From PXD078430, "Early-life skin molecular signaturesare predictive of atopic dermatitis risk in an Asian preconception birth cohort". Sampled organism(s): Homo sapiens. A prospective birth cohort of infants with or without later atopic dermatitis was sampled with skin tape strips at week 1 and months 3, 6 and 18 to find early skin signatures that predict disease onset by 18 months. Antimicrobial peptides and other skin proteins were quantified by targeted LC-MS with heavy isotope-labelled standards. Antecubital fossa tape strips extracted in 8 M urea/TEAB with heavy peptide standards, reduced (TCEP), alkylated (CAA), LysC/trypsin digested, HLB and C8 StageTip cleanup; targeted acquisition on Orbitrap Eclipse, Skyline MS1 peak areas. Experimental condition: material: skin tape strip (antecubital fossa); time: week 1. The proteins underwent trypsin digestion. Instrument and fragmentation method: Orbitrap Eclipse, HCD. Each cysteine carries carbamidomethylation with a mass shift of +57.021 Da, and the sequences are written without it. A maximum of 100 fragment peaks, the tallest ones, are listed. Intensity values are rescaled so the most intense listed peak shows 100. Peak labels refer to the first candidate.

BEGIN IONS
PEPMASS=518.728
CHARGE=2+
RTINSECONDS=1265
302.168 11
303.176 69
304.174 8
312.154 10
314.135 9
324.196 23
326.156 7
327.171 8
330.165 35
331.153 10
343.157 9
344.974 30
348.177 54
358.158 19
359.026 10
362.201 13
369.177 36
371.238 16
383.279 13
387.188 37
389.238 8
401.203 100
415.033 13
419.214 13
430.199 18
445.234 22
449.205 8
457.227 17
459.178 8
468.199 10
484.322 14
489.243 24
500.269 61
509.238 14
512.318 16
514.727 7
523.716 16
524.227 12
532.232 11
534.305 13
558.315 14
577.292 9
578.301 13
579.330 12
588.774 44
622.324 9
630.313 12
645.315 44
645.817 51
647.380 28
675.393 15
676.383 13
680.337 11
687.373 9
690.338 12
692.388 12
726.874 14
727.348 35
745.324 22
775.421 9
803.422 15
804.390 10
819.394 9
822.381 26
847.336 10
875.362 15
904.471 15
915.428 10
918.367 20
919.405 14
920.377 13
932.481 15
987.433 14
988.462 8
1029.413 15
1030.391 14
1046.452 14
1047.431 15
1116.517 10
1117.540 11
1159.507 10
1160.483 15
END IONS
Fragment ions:
y5	630.31
y6 +D	745.32
y7-NH3	875.36
Top candidate: GSFDISCDK(+8.01) (0.35)
Measured neutral mass: 1035.441 Da